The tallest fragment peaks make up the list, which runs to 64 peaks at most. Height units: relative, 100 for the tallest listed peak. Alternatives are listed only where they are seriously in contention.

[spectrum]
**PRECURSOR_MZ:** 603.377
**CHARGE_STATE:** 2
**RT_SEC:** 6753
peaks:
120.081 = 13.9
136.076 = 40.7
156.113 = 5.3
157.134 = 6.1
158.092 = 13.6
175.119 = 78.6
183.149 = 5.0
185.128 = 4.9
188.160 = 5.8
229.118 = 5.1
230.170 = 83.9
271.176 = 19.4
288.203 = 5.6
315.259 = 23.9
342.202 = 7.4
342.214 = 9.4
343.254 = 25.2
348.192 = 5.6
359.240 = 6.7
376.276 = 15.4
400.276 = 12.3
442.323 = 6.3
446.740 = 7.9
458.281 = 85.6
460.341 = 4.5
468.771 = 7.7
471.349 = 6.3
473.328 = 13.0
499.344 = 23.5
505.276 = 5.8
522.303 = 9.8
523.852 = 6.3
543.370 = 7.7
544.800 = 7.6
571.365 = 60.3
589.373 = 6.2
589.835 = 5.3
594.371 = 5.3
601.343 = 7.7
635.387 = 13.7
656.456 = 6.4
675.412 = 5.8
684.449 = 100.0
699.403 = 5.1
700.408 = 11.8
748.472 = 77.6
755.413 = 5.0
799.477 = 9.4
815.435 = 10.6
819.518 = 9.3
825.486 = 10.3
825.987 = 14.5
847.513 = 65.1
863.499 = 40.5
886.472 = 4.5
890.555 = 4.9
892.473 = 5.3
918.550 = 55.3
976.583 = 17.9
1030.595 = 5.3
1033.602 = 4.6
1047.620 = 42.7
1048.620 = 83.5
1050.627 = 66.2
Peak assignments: y1 +R (175.119), y2 +L (288.203), y3 +A (359.240), y4 +Y (522.303), y5 +L (635.387), y6 +I (748.472), y7 +D (863.499), b1 +[+229.1629]-I (343.254), b2 +D (458.281), b3 +I (571.365), b4 +L (684.449), b5 +Y (847.513), b6 +A (918.550), y1-NH3 (158.092), y2-NH3 (271.176), y3-NH3 (342.214), y4-NH3 (505.276), a1 (315.259), a3 (543.370), a4 (656.456), a5 (819.518), a6 (890.555), precursor-H2O++ (594.371), internal-AL-CO (157.134), internal-AL (185.128), internal-DI (229.118), internal-DIL (342.202), internal-LYA (348.192), immonium Y (136.076), tag ion (230.170)
Best hit: [+229.1629]-IDILYALR (99%)
Elemental formula: C54[13C]4H97N12[15N]O14
Residues whose order the peaks leave open: none

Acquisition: Sample organism: Drosophila melanogaster. Protein cleavage by trypsin. The instrument in this experiment was Orbitrap Fusion; ions were fragmented by HCD.